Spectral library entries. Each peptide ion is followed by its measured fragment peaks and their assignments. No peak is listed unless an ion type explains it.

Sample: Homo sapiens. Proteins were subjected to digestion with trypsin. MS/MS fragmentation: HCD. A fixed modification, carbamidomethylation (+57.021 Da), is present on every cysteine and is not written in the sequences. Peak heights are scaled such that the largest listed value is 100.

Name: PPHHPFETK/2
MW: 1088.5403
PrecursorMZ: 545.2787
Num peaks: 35
110.072 58 imm. H
129.103 48 y1-H2O
130.086 21 y1-NH3
147.113 40 y1
195.113 5 b2
203.104 5 int ET-CO
217.135 5 int PF-CO
230.150 18 y2-H2O
231.098 22 int ET
235.120 38 b4++
245.128 7 int PF
247.131 7 int HH-CO
248.161 83 y2
275.126 38 int HH
359.194 19 y3-H2O
372.178 9 int PHH
374.171 9 int PFE
421.700 6 b7++
441.236 6 a4
448.227 60 y7++
451.219 6 b4-H2O
469.234 45 b4
472.225 6 b8++
475.217 7 int PFET
496.753 57 y8++
524.271 10 y4
536.270 20 precursor-H2O++
536.772 21 precursor-NH3++
603.311 6 y5-H2O
621.326 100 y5
745.347 5 int PHHPFE
758.389 32 y6
842.401 39 b7
925.422 5 b8-H2O
992.494 8 y8
Match confidence: 99%

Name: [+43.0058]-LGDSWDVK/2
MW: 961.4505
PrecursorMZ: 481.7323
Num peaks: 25
129.102 100 a1
130.087 11 y1-NH3
147.113 18 y1
157.097 28 b1
159.092 10 imm. W
203.066 2 int DS
214.119 4 b2
228.170 2 y2-H2O
246.124 3 int SW-CO
246.181 33 y2
260.088 3 int GDS
274.119 4 int SW
302.114 5 int WD
361.208 15 y3
371.135 3 int DSW-H2O
389.146 13 int DSW
488.214 2 int SWDV
504.172 5 int DSWD
547.288 10 y4
634.320 26 y5
731.335 1 y6-H2O
749.347 22 y6
788.358 5 y7-H2O
806.368 97 y7
816.353 2 b7
Match confidence: 99%